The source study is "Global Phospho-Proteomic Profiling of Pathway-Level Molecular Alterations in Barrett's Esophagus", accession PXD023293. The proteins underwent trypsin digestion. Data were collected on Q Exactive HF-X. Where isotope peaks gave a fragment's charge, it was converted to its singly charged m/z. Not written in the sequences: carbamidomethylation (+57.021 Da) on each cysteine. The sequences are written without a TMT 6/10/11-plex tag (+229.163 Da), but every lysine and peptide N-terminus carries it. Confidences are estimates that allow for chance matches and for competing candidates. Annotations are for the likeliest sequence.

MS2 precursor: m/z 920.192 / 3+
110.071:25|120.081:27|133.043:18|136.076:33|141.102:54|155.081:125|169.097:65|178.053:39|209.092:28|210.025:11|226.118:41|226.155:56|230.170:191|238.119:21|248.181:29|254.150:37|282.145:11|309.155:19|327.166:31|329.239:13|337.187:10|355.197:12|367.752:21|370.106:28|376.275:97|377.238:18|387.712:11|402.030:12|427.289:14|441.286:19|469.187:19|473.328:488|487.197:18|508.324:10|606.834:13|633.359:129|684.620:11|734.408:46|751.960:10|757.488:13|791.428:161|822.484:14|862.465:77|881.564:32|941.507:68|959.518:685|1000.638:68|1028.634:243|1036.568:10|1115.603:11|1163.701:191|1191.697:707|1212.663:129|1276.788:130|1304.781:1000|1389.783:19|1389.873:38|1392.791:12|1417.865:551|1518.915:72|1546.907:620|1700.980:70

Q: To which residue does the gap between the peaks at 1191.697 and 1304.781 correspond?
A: Gap: 113.084 | Match: leucine or isoleucine (L/I) | Residue mass: 113.084

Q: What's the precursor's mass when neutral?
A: 2757.554 Da, where the mass equals 3 times (m/z − 1.00728).

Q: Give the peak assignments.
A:
  376.275 y1
  473.328 y2
  633.359 y3
  734.408 y4
  791.428 y5
  862.465 y6
  959.518 y7
  1115.603 y9
  1212.663 y10
  606.834 y10^2
  377.238 b1
  367.752 b2^2
  881.564 b3
  441.286 b3^2
  1028.634 b4
  1191.697 b5
  1304.781 b6
  1417.865 b7
  1546.907 b8
  822.484 b9^2
  1700.980 b10
  941.507 y7-H2O
  1000.638 a4
  1163.701 a5
  1276.788 a6
  1389.873 a7
  1518.915 a8
  141.102 int PA-CO
  155.081 int PG
  169.097 int PA
  226.118 int PAG
  254.150 int PGV
  327.166 int PAGT
  487.197 int PAGTC
  120.081 F immonium
  133.043 C(cam) immonium
  136.076 Y immonium
  230.170 whole tag

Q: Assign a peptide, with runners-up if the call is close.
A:
1. FKFFYLLEPGVPAGTCPK - 99%

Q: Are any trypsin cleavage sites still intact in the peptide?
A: Yes, 1: after K2.

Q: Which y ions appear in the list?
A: y1, y2, y3, y4, y5, y6, y7, y9 and y10.